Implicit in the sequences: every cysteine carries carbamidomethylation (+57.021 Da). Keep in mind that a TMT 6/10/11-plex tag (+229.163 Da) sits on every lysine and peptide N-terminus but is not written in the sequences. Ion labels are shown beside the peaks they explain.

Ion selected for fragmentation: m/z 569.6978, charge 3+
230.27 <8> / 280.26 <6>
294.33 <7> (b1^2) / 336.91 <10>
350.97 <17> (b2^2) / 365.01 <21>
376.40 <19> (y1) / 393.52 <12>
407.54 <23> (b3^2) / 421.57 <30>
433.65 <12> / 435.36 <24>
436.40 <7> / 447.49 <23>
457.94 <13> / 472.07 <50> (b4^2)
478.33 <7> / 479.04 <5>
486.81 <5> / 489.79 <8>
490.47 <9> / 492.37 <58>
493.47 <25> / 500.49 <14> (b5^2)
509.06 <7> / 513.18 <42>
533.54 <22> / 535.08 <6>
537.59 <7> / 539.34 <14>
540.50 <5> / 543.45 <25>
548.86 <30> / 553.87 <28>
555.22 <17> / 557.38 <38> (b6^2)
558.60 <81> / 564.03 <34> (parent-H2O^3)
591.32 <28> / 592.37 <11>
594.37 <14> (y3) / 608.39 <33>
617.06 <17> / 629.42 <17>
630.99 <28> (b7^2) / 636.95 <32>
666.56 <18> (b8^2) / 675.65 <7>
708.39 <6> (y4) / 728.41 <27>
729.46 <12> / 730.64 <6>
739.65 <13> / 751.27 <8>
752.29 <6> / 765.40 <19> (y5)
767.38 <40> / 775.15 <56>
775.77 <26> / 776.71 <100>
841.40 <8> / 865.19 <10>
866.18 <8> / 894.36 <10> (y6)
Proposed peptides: {"KLLEGNFAK": 0.99}
Theoretical neutral mass: 1706.0699 Da
Mass error: +1.0 ppm
Explained intensity: 22%
Cleavages seen: 8 of 8
From protein: mRNA-capping enzyme (RNGTT, O60942)
Location: 423-431
Organism: Homo sapiens

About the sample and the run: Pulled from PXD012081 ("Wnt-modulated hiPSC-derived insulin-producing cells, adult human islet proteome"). The sample originates from Homo sapiens. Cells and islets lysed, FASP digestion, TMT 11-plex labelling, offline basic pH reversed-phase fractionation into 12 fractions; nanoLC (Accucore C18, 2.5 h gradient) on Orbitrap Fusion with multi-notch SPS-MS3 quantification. Experimental condition: run type: fraction series; material: hiPSC-derived pancreatic endocrine cells and adult pancreatic islets (mixed in TMT pool); extract: basic pH reversed-phase peptide fraction. Proteins were cut into peptides with trypsin. Tandem mass spectra were obtained on Orbitrap Fusion by means of CID fragmentation. Expect fragment mass errors of up to 0.5 m/z.